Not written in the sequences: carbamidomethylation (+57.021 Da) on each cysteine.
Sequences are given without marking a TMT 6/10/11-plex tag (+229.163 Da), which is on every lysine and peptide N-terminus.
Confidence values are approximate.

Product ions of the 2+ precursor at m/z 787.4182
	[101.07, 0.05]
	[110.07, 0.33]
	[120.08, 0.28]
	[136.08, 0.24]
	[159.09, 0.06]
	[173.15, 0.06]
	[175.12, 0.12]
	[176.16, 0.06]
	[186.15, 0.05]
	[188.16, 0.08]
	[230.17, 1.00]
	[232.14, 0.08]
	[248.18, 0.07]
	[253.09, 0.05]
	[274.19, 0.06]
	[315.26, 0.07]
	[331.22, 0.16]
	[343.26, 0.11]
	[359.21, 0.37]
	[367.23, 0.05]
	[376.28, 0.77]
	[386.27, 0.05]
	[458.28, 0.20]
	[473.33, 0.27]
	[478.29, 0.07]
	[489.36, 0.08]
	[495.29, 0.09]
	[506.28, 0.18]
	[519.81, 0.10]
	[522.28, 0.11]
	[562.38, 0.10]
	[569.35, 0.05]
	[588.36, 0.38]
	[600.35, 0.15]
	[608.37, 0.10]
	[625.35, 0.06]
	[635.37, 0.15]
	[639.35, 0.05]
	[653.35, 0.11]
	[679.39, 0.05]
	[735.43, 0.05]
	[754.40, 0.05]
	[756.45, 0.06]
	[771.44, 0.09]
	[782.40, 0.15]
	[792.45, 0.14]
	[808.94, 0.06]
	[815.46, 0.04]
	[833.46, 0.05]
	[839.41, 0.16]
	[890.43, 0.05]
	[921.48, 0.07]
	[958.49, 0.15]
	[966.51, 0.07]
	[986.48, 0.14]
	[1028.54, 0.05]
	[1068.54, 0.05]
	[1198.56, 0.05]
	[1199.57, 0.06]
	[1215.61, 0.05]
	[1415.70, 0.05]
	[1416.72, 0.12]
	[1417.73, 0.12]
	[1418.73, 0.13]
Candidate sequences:
* EFFEGFPDK, 0.99
PTMs: only the fixed ones | Calculated mass: 1572.8230 Da | Intensity explained: 53% | Bond coverage: 7 of 8 | From protein: Protein S100-A4 (S100A4, P26447) | Species: Homo sapiens | Precursor neutral mass: 1572.822 Da | Stretches of unproven order: P7-D8
Annotated peaks: 120.08 = imm F, 230.17 = intact tag, 331.22 = a1, 359.21 = b1, 376.28 = y1, 478.29 = a2, 506.28 = b2, 588.36 = y3, 625.35 = a3, 653.35 = b3, 735.43 = y4, 782.40 = b4, 792.45 = y5, 839.41 = b5, 921.48 = y6, 958.49 = a6, 986.48 = b6, 1068.54 = y7, 1198.56 = b8, 1199.57 = b8 isotope, 1215.61 = y8

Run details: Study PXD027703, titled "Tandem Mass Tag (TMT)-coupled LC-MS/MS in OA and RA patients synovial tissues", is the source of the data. Sampled organism(s): Homo sapiens. Sample details: run type: fraction series; material: synovial tissue; mixed groups: rheumatoid arthritis pools and osteoarthritis pools; extract: high pH reversed-phase peptide fraction. The proteins underwent trypsin digestion. The spectra come from Q Exactive, and fragmentation was by HCD.